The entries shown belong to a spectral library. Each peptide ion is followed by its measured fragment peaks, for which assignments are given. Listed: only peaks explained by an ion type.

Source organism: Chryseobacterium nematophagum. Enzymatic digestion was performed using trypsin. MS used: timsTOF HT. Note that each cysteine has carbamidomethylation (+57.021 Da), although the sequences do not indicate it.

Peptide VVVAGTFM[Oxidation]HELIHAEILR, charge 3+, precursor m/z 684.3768
(1753.912,100) y15
(1682.870,62) y14
(926.990,34) y16^2
(1788.969,26) y16-CH4SO
(1618.877,24) y14-CH4SO
(958.474,21) b9
(738.427,20) y6
(1230.688,20) y10
(1852.968,20) y16
(1689.910,20) y15-CH4SO
(322.185,17) internal IHA
(1524.811,16) y12
(1952.048,13) y17
(868.458,12) y15-H2O^2
(833.427,11) y14-NH3^2
(964.587,9) y8
Estimated confidence: 0.99